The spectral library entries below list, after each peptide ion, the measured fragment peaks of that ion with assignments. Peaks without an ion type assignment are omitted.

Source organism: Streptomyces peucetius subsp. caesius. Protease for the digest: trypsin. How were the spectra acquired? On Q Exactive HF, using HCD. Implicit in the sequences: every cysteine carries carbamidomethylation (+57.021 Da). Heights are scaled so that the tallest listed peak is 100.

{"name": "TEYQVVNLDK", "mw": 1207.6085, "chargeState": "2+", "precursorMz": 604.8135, "mz_array": [84.045, 84.081, 129.102, 130.086, 136.076, 147.113, 203.103, 214.119, 228.134, 231.098, 262.139, 292.128, 313.187, 375.223, 391.194, 472.241, 489.266, 490.261, 588.334, 687.399, 798.435, 815.457, 978.518], "intensity_array": [9, 11, 8, 9, 94, 11, 100, 10, 13, 81, 24, 43, 10, 7, 12, 10, 36, 7, 31, 44, 23, 11, 24], "assignment": ["Imm-E-H2O", "Imm-K-NH3", "y1-H2O+", "y1-NH3+", "Imm-Y", "y1+", "a2+", "int. VN", "int. QV", "b2+", "y2+", "int. YQ", "int. VVN", "y3+", "int. YQV", "y4-NH3+", "y4+", "int. YQVV", "y5+", "y6+", "y7-NH3+", "y7+", "y8+"]}
Confidence: 99%

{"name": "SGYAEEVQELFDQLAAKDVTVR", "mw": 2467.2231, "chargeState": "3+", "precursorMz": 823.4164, "mz_array": [175.119, 201.088, 207.113, 228.134, 235.108, 258.109, 263.104, 308.124, 330.129, 357.177, 371.193, 375.235, 379.162, 391.162, 474.305, 486.223, 490.191, 589.332, 608.343, 681.873, 717.428, 738.422, 788.466, 802.937, 858.456, 859.499, 866.974, 867.471, 916.498, 972.583, 981.023, 1045.542, 1100.647, 1215.671, 1362.742, 1475.837], "intensity_array": [38, 41, 15, 18, 24, 29, 19, 100, 26, 31, 17, 23, 22, 13, 57, 14, 15, 43, 14, 18, 26, 25, 52, 24, 31, 82, 15, 25, 22, 40, 20, 16, 40, 51, 58, 21], "assignment": ["y1+", "int. AE", "int. YA-CO", "int. VQ", "int. YA", "int. QE", "int. FD", "b3+", "int. AEE", "int. EVQ", "int. QEL", "y3+", "b4+", "int. FDQ", "y4+", "int. EEVQ", "b5-H2O+", "y5+", "y11++", "y12++", "y6+", "y13++", "y7+", "y14++", "y15-NH3++", "y8+", "y15++", "y15++ iso1", "y16++", "y9+", "y17++", "y18++", "y10+", "y11+", "y12+", "y13+"]}
Confidence: 99%

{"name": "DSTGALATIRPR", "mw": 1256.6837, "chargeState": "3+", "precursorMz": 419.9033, "mz_array": [112.087, 158.093, 175.072, 175.119, 272.171, 357.225, 413.768, 449.287, 477.797, 528.321, 625.379, 696.417], "intensity_array": [15, 15, 33, 69, 15, 23, 32, 34, 100, 39, 13, 16], "assignment": ["Imm-R-NH3", "y1-NH3+", "a2+", "y1+", "y2+", "y6++", "y7++", "y8++", "y9++", "y10++", "y5-NH3+", "y6-NH3+"]}
Confidence: 99%

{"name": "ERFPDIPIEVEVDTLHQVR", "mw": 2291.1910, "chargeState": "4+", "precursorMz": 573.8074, "mz_array": [175.120, 183.150, 201.124, 211.144, 215.139, 229.118, 243.134, 270.156, 274.188, 286.150, 340.187, 402.247, 484.271, 539.306, 539.784, 548.788, 598.326, 627.288, 645.300, 652.392, 662.846, 663.347, 753.437, 758.383, 868.463, 967.531, 1096.576], "intensity_array": [15, 37, 24, 14, 8, 14, 13, 6, 11, 6, 14, 15, 6, 27, 5, 6, 8, 5, 100, 7, 6, 6, 15, 40, 24, 17, 16], "assignment": ["y1+", "int. IP-CO", "int. DI-CO", "int. IP", "int. TL", "int. DI", "int. IE", "y4++", "y2+", "b2+", "int. PIE", "y3+", "y8++", "y4+", "y9-H2O++", "y9++", "y10++", "b5-H2O+", "b5+", "y5+", "y11++", "b11++", "y6+", "b6+", "y7+", "y8+", "y9+"]}
Confidence: 99%

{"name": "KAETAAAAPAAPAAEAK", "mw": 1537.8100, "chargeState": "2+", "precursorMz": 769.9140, "mz_array": [129.102, 130.087, 147.113, 169.097, 200.140, 201.087, 218.150, 240.135, 272.124, 311.170, 329.181, 369.178, 412.217, 418.226, 440.213, 483.255, 501.264, 554.293, 572.305, 586.319, 625.326, 643.339, 657.354, 696.361, 714.379, 825.449, 896.483, 953.511, 967.516, 1038.563, 1109.599, 1210.635, 1322.666], "intensity_array": [49, 11, 15, 10, 14, 9, 28, 27, 10, 15, 23, 20, 11, 13, 16, 14, 11, 10, 15, 70, 9, 21, 16, 16, 41, 100, 43, 27, 33, 30, 20, 13, 9], "assignment": ["y1-H2O+", "y1-NH3+", "y1+", "int. AP", "b2+", "int. AE", "y2+", "int. AAP", "int. AAE", "b3-H2O+", "b3+", "int. PAAE", "b4-H2O+", "y4+", "int. PAAEA", "b5-H2O+", "b5+", "b6-H2O+", "b6+", "y6+", "b7-H2O+", "b7+", "y7+", "b8-H2O+", "b8+", "y9+", "y10+", "b11+", "y11+", "y12+", "y13+", "y14+", "y15-NH3+"]}
Confidence: 99%

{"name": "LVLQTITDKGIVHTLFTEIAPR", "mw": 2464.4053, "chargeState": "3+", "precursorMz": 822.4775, "mz_array": [175.119, 185.165, 213.160, 242.150, 255.145, 272.171, 326.243, 343.203, 456.291, 583.810, 686.381, 791.458, 833.452, 899.488, 946.540, 947.541, 1006.570, 1047.582, 1062.071, 1070.594, 1184.642, 1283.722, 1453.811], "intensity_array": [22, 98, 100, 44, 17, 19, 17, 27, 24, 13, 26, 23, 49, 23, 38, 39, 24, 64, 14, 16, 51, 31, 22], "assignment": ["y1+", "a2+", "b2+", "int. LQ", "y2-NH3+", "y2+", "b3+", "y3+", "y4+", "y10-H2O++", "y6+", "y14++", "y7+", "y16++", "y8+", "y8+ iso1", "y18++", "y9+", "y19-NH3++", "y19++", "y10+", "y11+", "y13+"]}
Confidence: 99%